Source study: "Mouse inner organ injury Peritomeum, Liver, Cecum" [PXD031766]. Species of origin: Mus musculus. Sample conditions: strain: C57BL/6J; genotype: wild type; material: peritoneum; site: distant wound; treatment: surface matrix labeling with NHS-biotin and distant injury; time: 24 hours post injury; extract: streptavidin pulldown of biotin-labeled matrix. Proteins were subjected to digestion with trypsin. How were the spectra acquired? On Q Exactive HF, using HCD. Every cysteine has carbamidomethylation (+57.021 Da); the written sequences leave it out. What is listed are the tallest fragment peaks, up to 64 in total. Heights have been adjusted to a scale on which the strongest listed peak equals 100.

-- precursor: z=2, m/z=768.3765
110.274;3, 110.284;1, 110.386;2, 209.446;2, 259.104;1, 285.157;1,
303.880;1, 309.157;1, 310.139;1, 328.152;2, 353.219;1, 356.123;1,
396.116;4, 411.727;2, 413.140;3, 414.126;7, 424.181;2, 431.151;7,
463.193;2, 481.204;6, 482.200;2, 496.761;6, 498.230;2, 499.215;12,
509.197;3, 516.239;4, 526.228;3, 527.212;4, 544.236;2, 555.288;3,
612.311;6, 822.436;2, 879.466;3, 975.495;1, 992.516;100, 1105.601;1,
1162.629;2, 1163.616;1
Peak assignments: y10 992.516; b5 431.151; b5-NH3 414.126; y6 612.311; y10++ 496.761; a6 516.239; b6-NH3 527.212; y5 555.288; b5-H2O 413.140; b6-H2O 526.228; y9 879.466; y12 1162.629; b6 544.236; y8++ 411.727; internal-NGI 285.157; y10-NH3 975.495; internal-GSN 259.104; y11 1105.601; b4-H2O 356.123
Match: DGSNGIP(ox)GPIGPP(ox)GP(ox)R
Probability: 0.20
Competing matches: DGSNGIP(ox)GPIGP(ox)P(ox)GPR, 0.20
Positional isomers that this scan does not fully resolve.
Observed mass: 1534.738 Da